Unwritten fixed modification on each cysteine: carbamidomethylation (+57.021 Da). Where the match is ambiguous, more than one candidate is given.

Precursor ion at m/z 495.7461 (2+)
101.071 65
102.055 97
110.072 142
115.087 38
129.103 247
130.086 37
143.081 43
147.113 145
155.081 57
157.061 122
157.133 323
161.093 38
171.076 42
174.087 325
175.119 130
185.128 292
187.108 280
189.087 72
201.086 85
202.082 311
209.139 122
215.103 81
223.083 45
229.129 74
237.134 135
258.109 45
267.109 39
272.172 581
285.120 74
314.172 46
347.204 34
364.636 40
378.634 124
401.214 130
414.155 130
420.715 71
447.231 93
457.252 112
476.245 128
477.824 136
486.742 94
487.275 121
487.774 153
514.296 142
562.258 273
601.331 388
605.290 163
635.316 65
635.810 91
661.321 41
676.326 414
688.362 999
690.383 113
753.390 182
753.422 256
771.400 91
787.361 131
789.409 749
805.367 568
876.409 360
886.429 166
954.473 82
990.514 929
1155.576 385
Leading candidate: NSTSSIEPR
P(correct): 0.99
Lower-ranked matches: -
Modifications: none
Error: -0.1 ppm
Intensity explained: 34%
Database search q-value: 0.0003
Order not fixed by the main ion series: N1-S2
Fragment assignments:
102.055	imm E
174.087	a2
175.119	y1
202.082	b2
272.172	y2
285.120	b3-H2O
401.214	y3
486.742	parent-H2O++
514.296	y4
601.331	y5
688.362	y6
771.400	y7-H2O
789.409	y7

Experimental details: The sample under study is from Homo sapiens. Experimental condition: strain: HCT116; material: cells; treatment: DSP crosslinking; extract: immunoprecipitation, on-bead tryptic digest. Digest: trypsin. Measurements were performed with Q Exactive Plus as the instrument. Peaks come from MaxQuant's processed lists, in which most multiply charged fragments are given as 1+.